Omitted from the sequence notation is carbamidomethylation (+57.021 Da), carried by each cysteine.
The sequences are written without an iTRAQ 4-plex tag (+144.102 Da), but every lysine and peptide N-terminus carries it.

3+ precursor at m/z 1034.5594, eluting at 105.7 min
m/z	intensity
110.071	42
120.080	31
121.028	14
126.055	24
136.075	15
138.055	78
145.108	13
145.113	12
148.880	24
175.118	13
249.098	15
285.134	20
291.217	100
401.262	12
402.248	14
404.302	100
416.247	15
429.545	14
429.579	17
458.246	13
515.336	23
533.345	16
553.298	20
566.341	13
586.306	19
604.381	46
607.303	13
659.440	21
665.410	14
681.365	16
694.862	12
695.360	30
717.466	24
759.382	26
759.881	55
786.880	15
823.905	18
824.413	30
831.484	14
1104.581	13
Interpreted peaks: {"110.071": "imm. H", "120.080": "imm. F", "285.134": "internal-FH", "291.217": "y1", "404.302": "y2", "416.247": "b5²⁺", "515.336": "y3-H2O", "533.345": "y3", "604.381": "y4", "659.440": "b3", "694.862": "b10²⁺", "717.466": "y5", "759.382": "b11²⁺", "831.484": "b5", "1104.581": "b8"}
Proposed peptide: KLEGDASDFHEQIADLQAQIAELK, probability 0.90
Precursor error: +5.1 ppm | Bond coverage: 10 of 23 | Protein's organism: Homo sapiens | Neutral mass: 3100.656 Da | Order taken from the database: K1-E3, G4-D5, A6-D8, F9-H10, Q12-Q19

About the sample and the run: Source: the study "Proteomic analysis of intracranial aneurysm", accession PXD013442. The sample was sourced from Homo sapiens. Sample conditions: material: brain vessel tissue; groups in itraq mix: control and three intracranial aneurysm subgroups (pooled). enzyme=trypsin. The instrument was LTQ Orbitrap, and the fragmentation method was HCD.